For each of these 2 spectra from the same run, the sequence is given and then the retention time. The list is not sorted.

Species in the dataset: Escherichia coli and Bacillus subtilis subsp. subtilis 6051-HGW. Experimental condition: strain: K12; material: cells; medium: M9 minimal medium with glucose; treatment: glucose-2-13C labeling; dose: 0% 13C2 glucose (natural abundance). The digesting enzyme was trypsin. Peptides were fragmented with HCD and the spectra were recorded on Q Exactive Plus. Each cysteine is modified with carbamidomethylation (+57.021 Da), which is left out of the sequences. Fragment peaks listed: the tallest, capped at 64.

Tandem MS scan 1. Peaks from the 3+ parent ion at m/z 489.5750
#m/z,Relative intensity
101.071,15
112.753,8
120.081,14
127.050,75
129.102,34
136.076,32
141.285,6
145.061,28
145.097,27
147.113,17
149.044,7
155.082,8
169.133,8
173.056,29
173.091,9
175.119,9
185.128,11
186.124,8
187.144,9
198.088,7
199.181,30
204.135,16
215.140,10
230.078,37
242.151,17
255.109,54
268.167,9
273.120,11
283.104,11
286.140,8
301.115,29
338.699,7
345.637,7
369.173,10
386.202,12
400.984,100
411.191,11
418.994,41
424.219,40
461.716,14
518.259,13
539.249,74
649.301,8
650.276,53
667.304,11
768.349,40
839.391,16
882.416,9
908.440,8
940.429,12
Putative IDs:
  GDGAILTATQN[Deamidated]GYGK | 99%
Fragment matches:
immonium Q: 101.071
y1-H2O+: 129.102
immonium Y: 136.076
a2+: 145.061
TA-CO internal: 145.097
y1+: 147.113
TA-H2O internal: 155.082
b2+: 173.056
TA internal: 173.091
AI internal: 185.128
y2-H2O+: 186.124
LT-CO internal: 187.144
y2+: 204.135
LT internal: 215.140
b3+: 230.078
GAI internal: 242.151
a4+: 273.120
b4-H2O+: 283.104
b4+: 301.115
y8-H2O++: 411.191
y4+: 424.219
y9-H2O++: 461.716
y10-H2O++: 518.259
y5+: 539.249
y6-NH3+: 650.276
y6+: 667.304
y7+: 768.349
y8+: 839.391
y9+: 940.429
tR = 67.1 min

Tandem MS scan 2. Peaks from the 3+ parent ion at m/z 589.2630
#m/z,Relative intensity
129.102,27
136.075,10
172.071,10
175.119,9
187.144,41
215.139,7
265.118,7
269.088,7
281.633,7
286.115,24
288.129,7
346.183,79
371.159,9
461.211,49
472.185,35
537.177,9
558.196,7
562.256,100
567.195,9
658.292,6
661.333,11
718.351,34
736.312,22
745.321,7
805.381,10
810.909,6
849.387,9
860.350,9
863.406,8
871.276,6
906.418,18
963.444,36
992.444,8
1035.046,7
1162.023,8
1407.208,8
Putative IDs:
  NGNPSGEGFTSGVTN[Deamidated]NGR | 90%
  NGNPSGEGFTSGVTNN[Deamidated]GR | 5%
The peaks do not settle the modification site.
Fragment matches (first sequence):
b2+: 172.071
y1+: 175.119
b3-NH3+: 269.088
y5++: 281.633
b3+: 286.115
y3+: 346.183
y4+: 461.211
y5+: 562.256
y6+: 661.333
y7+: 718.351
y8+: 805.381
b9+: 860.350
y9+: 906.418
tR = 57.4 min